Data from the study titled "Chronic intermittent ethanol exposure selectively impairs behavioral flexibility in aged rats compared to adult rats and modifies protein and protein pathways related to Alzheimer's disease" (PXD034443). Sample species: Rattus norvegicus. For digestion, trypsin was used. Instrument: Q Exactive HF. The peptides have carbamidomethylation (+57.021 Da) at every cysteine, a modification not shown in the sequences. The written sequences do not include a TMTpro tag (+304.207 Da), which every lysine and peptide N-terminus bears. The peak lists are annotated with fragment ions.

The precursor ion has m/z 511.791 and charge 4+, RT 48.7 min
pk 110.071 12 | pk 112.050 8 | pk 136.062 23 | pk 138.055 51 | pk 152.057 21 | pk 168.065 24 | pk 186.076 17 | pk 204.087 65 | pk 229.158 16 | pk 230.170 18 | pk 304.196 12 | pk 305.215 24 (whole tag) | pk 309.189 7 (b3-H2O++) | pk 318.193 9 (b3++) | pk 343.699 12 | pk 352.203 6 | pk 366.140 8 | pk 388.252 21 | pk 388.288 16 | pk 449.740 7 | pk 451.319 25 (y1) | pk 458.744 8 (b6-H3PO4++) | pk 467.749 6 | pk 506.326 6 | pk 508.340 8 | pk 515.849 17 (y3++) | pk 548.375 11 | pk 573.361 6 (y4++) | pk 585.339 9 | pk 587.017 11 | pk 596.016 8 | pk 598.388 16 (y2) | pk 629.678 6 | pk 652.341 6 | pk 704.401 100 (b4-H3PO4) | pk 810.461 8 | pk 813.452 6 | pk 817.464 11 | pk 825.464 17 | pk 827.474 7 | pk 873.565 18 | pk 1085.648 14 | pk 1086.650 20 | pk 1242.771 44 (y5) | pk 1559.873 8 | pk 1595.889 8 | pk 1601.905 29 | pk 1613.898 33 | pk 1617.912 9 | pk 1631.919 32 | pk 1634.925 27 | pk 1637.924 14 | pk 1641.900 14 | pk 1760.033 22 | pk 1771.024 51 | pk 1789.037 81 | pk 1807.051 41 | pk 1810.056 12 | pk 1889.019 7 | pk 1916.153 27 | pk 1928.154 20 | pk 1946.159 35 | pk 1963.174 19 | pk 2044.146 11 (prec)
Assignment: RSSS[Phospho]PDKFK (0.70); RSS[Phospho]SPDKFK (0.15); RS[Phospho]SSPDKFK (0.10)
Measured neutral mass: 2043.135 Da